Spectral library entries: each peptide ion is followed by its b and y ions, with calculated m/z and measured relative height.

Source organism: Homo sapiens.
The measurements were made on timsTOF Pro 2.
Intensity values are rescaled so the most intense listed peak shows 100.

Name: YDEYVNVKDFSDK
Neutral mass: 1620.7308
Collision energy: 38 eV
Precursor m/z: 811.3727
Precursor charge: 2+
| 1458.675 | 10.10 | <y12>
| 1214.605 | 22.22 | <y10>
| 1051.542 | 73.73 | <y9>
| 952.473 | 42.43 | <y8>
| 883.383 | 38.38 | <b7>
| 838.430 | 62.65 | <y7>
| 784.315 | 21.22 | <b6>
| 739.362 | 55.57 | <y6>
| 670.272 | 25.24 | <b5>
| 611.267 | 63.62 | <y5>
| 571.203 | 49.49 | <b4>
| 496.240 | 22.22 | <y4>
| 408.140 | 100.00 | <b3>
| 349.172 | 61.62 | <y3>
| 279.098 | 53.52 | <b2>

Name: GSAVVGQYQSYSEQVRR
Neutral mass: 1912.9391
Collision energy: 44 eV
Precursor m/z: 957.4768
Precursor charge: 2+
| 1583.734 | 20.84 | <b15>
| 937.485 | 70.85 | <y7>
| 774.422 | 20.84 | <y6>
| 762.378 | 27.08 | <b8>
| 558.347 | 41.67 | <y4>
| 315.166 | 100.00 | <b4>

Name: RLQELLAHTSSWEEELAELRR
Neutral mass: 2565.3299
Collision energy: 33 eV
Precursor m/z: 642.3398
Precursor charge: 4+
| 1020.529 | 8.80 | <y17^2+>
| 961.984 | 19.20 | <b16^2+>
| 961.558 | 9.60 | <b8>
| 907.445 | 28.81 | <y15^2+>
| 871.926 | 21.59 | <y14^2+>
| 840.921 | 34.40 | <b14^2+>
| 824.499 | 52.78 | <b7>
| 803.397 | 32.01 | <y13^2+>
| 776.399 | 17.60 | <b13^2+>
| 753.462 | 18.40 | <b6>
| 752.873 | 72.80 | <y12^2+>
| 709.357 | 96.78 | <y11^2+>
| 665.841 | 58.40 | <y10^2+>
| 644.384 | 52.78 | <y5>
| 640.378 | 63.18 | <b5>
| 575.322 | 24.00 | <b10^2+>
| 572.801 | 49.61 | <y9^2+>
| 531.806 | 100.00 | <b9^2+>
| 527.294 | 68.80 | <b4>
| 508.280 | 62.40 | <y8^2+>
| 481.283 | 51.22 | <b8^2+>
| 444.304 | 49.61 | <y3>
| 443.759 | 8.00 | <y7^2+>
| 320.692 | 33.59 | <b5^2+>

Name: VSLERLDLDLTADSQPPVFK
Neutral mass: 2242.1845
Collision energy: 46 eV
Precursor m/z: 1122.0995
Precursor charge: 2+
| 1441.753 | 39.58 | <b13>
| 1041.557 | 62.50 | <b9>
| 802.446 | 12.50 | <y7>
| 698.420 | 29.17 | <b6>
| 587.355 | 42.70 | <y5>
| 585.336 | 100.00 | <b5>

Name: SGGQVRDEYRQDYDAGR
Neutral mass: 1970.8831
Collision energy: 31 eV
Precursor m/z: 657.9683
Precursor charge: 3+
| 992.443 | 41.31 | <b9>
| 899.393 | 47.83 | <b16^2+>
| 835.364 | 26.10 | <b14^2+>
| 829.380 | 27.17 | <b8>
| 824.353 | 25.00 | <y7>
| 700.337 | 71.73 | <b7>
| 696.319 | 13.05 | <b12^2+>
| 696.295 | 45.65 | <y6>
| 638.805 | 25.00 | <b11^2+>
| 636.784 | 55.42 | <y10^2+>
| 581.268 | 69.58 | <y5>
| 574.776 | 52.20 | <b10^2+>
| 572.263 | 88.04 | <y9^2+>
| 330.141 | 85.89 | <b4>
| 303.178 | 100.00 | <y3>

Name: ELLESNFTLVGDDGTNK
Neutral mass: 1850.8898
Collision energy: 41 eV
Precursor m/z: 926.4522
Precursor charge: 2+
| 1496.686 | 29.03 | <y14>
| 1367.644 | 38.72 | <y13>
| 1280.612 | 23.66 | <y12>
| 1166.569 | 11.83 | <y11>
| 1146.604 | 24.73 | <b10>
| 1019.500 | 51.61 | <y10>
| 934.452 | 10.75 | <b8>
| 918.453 | 69.87 | <y9>
| 833.404 | 34.40 | <b7>
| 805.369 | 25.81 | <y8>
| 706.300 | 51.61 | <y7>
| 686.336 | 43.02 | <b6>
| 649.279 | 33.33 | <y6>
| 572.293 | 10.75 | <b5>
| 534.252 | 43.02 | <y5>
| 485.261 | 53.76 | <b4>
| 419.225 | 53.76 | <y4>
| 356.218 | 100.00 | <b3>
| 243.134 | 44.09 | <b2>

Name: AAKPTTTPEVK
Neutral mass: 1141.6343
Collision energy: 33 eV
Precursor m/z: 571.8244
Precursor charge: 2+
| 1000.567 | 11.55 | <y9>
| 996.536 | 4.83 | <b10>
| 897.468 | 19.96 | <b9>
| 872.472 | 14.71 | <y8>
| 775.420 | 17.43 | <y7>
| 674.372 | 7.56 | <y6>
| 671.372 | 11.55 | <b7>
| 573.324 | 15.12 | <y5>
| 570.325 | 2.52 | <b6>
| 472.277 | 100.00 | <y4>
| 469.277 | 3.78 | <b5>
| 375.224 | 5.46 | <y3>
| 271.176 | 4.41 | <b3>
| 246.181 | 14.71 | <y2>

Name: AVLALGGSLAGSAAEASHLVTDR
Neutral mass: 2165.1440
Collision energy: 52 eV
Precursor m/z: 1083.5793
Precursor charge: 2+
| 1698.841 | 48.41 | <y18>
| 1676.897 | 66.31 | <b19>
| 1584.798 | 10.53 | <y16>
| 1497.766 | 23.16 | <y15>
| 1384.682 | 39.99 | <y14>
| 1313.644 | 100.00 | <y13>
| 1268.684 | 26.32 | <b15>
| 1256.623 | 11.58 | <y12>
| 1169.591 | 36.84 | <y11>
| 1098.554 | 11.58 | <y10>
| 1027.517 | 45.26 | <y9>
| 910.536 | 36.84 | <b11>
| 898.474 | 21.06 | <y8>
| 853.514 | 24.21 | <b10>
| 827.437 | 13.68 | <y7>
| 782.477 | 12.63 | <b9>
| 740.405 | 73.68 | <y6>
| 669.393 | 24.21 | <b8>
| 603.346 | 64.21 | <y5>
| 582.361 | 32.64 | <b7>
| 525.340 | 11.58 | <b6>
| 490.262 | 29.47 | <y4>
| 468.318 | 55.81 | <b5>
| 391.194 | 37.89 | <y3>
| 355.234 | 28.42 | <b4>
| 290.146 | 34.74 | <y2>
| 284.197 | 71.58 | <b3>

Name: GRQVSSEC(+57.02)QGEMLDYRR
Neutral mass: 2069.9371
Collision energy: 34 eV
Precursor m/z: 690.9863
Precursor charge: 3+
| 1577.668 | 14.66 | <b14>
| 1349.557 | 16.00 | <b12>
| 948.920 | 72.02 | <b16^2+>
| 929.415 | 56.01 | <y15^2+>
| 904.394 | 36.01 | <b8>
| 744.363 | 13.33 | <b7>
| 615.321 | 64.01 | <b6>
| 520.253 | 43.99 | <y8^2+>
| 516.730 | 100.00 | <b9^2+>
| 494.283 | 32.01 | <y3>
| 491.742 | 87.99 | <y7^2+>
| 427.221 | 37.33 | <y6^2+>
| 214.130 | 64.01 | <b2>

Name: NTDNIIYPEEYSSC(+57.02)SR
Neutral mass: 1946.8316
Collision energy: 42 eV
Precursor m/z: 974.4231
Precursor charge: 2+
| 1617.721 | 2.70 | <y13>
| 1503.678 | 6.49 | <y12>
| 1390.594 | 35.67 | <y11>
| 1352.600 | 7.03 | <b11>
| 1277.510 | 48.39 | <y10>
| 1189.537 | 3.51 | <b10>
| 1114.447 | 55.66 | <y9>
| 1017.394 | 19.73 | <y8>
| 888.352 | 14.05 | <y7>
| 834.399 | 14.60 | <b7>
| 759.309 | 15.67 | <y6>
| 671.336 | 21.89 | <b6>
| 596.246 | 21.35 | <y5>
| 558.252 | 100.00 | <b5>
| 509.214 | 6.49 | <y4>
| 445.168 | 47.56 | <b4>
| 331.125 | 15.94 | <b3>
| 216.098 | 2.97 | <b2>

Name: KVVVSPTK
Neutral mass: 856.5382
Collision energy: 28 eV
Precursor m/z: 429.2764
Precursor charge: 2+
| 729.451 | 80.42 | <y7>
| 711.440 | 7.57 | <b7>
| 630.382 | 37.87 | <y6>
| 610.392 | 10.71 | <b6>
| 531.314 | 58.98 | <y5>
| 513.340 | 37.60 | <b5>
| 432.245 | 100.00 | <y4>
| 426.307 | 12.54 | <b4>
| 345.213 | 79.10 | <y3>
| 327.239 | 2.87 | <b3>
| 248.160 | 2.87 | <y2>